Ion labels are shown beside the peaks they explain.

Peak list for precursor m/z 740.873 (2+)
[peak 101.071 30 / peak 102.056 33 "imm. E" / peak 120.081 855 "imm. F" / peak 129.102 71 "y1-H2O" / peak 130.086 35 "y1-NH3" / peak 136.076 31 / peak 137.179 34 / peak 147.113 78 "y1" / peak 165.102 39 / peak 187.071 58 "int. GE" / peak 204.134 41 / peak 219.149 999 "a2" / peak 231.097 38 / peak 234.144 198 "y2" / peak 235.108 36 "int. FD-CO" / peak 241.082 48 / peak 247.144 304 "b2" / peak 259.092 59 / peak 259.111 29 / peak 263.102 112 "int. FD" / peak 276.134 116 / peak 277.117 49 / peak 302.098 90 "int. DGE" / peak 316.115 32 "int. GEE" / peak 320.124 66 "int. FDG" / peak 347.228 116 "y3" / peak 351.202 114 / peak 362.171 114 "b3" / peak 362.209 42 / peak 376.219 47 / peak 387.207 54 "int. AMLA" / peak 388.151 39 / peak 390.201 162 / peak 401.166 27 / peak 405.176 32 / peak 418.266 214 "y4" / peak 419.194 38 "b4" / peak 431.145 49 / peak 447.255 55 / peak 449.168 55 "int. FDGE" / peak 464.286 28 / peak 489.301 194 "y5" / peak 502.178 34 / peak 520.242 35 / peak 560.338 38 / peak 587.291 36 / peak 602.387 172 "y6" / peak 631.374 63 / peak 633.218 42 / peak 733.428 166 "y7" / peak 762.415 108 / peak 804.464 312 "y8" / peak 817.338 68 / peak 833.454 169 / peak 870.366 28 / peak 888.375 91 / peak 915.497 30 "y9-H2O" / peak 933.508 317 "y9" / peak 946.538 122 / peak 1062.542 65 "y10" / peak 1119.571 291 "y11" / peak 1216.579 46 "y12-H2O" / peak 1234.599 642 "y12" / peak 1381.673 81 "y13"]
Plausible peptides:
1. VFDGEEAMLAALSK, 99%
Chemical formula: C65H105N15O22S; Calculated mass: 1479.7279 Da; Cleavages seen: 13 of 13; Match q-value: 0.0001; Measured neutral mass: 1479.731 Da; Order not shown by the fragments: none
Probably mixed in: EEFQLAMALAGATK (2+, m/z 740.38): b2 (259.09), y4 (376.22), y5 (447.26), y6 (560.34), y7 (631.37), y8 (762.42), y9 (833.45), y10 (946.54)

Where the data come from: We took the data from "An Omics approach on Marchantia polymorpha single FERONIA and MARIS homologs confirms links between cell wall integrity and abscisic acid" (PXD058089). In terms of species, the sample is from Marchantia polymorpha. Recorded for this sample: run type: fraction series; material: thallus with rhizoids; pooled conditions: Tak-1, Tak-2, Mpfer-1, Mpmri-1; extract: strong cation exchange fractionation; fraction: SCX fraction 6. Digestion protease: trypsin. Which instrument and fragmentation? Q Exactive Plus and HCD.